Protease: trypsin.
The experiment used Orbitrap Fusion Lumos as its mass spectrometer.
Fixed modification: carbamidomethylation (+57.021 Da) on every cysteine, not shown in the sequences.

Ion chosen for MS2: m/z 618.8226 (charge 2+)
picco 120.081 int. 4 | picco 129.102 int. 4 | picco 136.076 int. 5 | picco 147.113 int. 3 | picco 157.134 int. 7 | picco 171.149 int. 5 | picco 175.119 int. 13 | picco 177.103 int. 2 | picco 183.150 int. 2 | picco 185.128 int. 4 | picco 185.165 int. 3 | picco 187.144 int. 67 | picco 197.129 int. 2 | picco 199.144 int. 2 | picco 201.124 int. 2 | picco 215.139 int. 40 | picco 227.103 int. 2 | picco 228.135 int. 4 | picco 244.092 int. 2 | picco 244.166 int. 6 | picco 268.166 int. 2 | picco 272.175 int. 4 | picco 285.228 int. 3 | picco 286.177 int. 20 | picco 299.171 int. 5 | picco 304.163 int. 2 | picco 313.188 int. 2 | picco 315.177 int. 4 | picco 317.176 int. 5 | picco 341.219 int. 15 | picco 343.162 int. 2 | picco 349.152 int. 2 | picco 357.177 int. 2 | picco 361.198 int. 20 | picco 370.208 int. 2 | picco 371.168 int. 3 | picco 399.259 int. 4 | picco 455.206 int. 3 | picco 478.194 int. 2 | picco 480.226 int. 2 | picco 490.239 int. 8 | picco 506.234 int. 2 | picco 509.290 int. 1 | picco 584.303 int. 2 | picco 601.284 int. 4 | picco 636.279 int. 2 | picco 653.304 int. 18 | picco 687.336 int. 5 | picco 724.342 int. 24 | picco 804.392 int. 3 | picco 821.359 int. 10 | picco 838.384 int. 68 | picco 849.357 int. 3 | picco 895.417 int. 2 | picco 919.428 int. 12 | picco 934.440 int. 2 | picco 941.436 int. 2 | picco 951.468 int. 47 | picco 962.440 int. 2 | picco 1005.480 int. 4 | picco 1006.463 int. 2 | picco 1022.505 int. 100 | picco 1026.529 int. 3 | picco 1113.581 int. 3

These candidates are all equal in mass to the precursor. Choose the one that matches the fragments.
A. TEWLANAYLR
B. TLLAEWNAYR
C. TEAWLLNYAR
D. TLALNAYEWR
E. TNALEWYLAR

Choice D (TLALNAYEWR).

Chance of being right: 99%
Labelled peaks:
Imm-Y: 136.076
int(LA-CO): 157.134
y1: 175.119
int(LA): 185.128
a2: 187.144
b2-H2O: 197.129
b2: 215.139
int(LN): 228.135
b3-H2O: 268.166
b3: 286.177
int(ALN): 299.171
int(NAY): 349.152
y2: 361.198
int(ALNA): 370.208
b4: 399.259
int(NAYE): 478.194
y3: 490.239
y4-NH3: 636.279
y4: 653.304
y5: 724.342
y6-NH3: 821.359
y6: 838.384
y7-NH3: 934.440
y7: 951.468
y8-NH3: 1005.480
y8: 1022.505